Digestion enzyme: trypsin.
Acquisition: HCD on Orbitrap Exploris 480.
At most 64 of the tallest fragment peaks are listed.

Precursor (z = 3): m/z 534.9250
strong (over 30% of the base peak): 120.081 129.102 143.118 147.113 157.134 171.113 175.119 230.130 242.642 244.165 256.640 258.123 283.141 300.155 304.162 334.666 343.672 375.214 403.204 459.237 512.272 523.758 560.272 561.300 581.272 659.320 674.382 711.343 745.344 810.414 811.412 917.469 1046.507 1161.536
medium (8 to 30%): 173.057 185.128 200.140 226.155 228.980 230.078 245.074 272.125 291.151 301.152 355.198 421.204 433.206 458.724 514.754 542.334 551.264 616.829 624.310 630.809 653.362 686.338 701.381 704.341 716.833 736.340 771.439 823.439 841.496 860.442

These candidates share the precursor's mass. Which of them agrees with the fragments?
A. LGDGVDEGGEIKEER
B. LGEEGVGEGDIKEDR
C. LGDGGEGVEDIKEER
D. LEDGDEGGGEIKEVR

A, peptide LGDGVDEGGEIKEER. Matching the b and y ions to the spectrum gives 17 for A, 5 for B, 10 for C and 2 for D.

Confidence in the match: high, 99%
Peak identities: a2 = 143.118, b2 = 171.113, y1 = 175.119, internal GDG = 230.078, internal DGV = 272.125, internal GEI = 300.155, y2 = 304.162, y3 = 433.206, y8 2+ = 459.237, y9-H2O 2+ = 514.754, y9 2+ = 523.758, y4 = 561.300, y10 2+ = 581.272, y11 2+ = 630.809, y12 2+ = 659.320, y5 = 674.382, y13 2+ = 716.833, y14-H2O 2+ = 736.340, y14 2+ = 745.344, y7 = 860.442, y8 = 917.469, y9 = 1046.507, y10 = 1161.536